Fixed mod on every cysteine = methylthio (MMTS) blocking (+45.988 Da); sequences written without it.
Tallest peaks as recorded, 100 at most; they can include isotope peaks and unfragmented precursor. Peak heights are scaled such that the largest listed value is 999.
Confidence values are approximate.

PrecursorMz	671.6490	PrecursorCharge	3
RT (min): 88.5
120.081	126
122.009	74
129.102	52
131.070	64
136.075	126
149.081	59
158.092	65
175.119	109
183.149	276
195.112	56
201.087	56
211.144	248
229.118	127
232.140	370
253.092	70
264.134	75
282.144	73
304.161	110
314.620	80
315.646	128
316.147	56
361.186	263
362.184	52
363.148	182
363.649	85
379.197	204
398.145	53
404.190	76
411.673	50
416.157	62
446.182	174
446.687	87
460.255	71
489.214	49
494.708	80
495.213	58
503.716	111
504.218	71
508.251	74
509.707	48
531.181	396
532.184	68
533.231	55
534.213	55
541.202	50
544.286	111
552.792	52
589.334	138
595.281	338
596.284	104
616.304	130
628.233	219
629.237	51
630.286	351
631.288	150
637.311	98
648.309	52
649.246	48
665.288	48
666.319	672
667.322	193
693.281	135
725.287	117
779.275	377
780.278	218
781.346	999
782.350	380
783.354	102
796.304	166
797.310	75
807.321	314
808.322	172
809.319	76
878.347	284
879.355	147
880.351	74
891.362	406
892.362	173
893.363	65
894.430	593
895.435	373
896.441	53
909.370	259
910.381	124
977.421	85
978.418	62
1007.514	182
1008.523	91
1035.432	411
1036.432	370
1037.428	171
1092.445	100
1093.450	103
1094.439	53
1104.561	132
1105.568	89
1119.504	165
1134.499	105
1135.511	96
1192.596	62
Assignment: DYHDPPPSPLIDASEFGR
Estimated confidence: 0.99
Runners-up: n/a
Calculated mass: 2011.9276 Da; Precursor error: -1.2 ppm; Share of listed intensity explained: 62%; Backbone bonds with an ion: 14 of 17; Residues whose order the peaks leave open: D1-H3, E15-F16
Ion assignments: {"120.08": "immonium F", "136.08": "immonium Y", "158.09": "y1-NH3+", "175.12": "y1+", "183.15": "internal PL-CO", "195.11": "internal PP", "211.14": "internal PL", "229.12": "internal ID", "232.14": "y2+", "253.09": "internal HD", "264.13": "internal PPS-H2O", "282.14": "internal PPS", "314.62": "b5++", "362.18": "y3-NH3+", "363.15": "b6++", "363.65": "b6++ 13C", "379.20": "internal PPPS", "398.15": "b3-H2O+", "411.67": "b7++", "416.16": "b3+", "446.18": "b8-H2O++", "446.69": "b8-H2O++ 13C", "494.71": "b9-H2O++", "495.21": "b9-H2O++ 13C", "503.72": "b9++", "504.22": "b9++ 13C", "508.25": "y4+", "531.18": "b4+", "532.18": "b4+ 13C", "552.79": "y10++", "589.33": "internal PPPSPL", "595.28": "y5+", "596.28": "y5+ 13C", "628.23": "b5+", "629.24": "b5+ 13C", "648.31": "y6-H2O+", "666.32": "y6+", "667.32": "y6+ 13C", "725.29": "b6+", "781.35": "y7+", "782.35": "y7+ 13C", "783.35": "y7+ 13C2", "891.36": "b8-H2O+", "892.36": "b8-H2O+ 13C", "893.36": "b8-H2O+ 13C2", "894.43": "y8+", "895.44": "y8+ 13C", "896.44": "y8+ 13C2", "909.37": "b8+", "910.38": "b8+ 13C", "1007.51": "y9+", "1008.52": "y9+ 13C", "1104.56": "y10+", "1105.57": "y10+ 13C", "1119.50": "b10+"}

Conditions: This one is from Marchantia polymorpha. Proteins were cut into peptides with trypsin. Spectra were recorded on Orbitrap Exploris 480 using HCD fragmentation.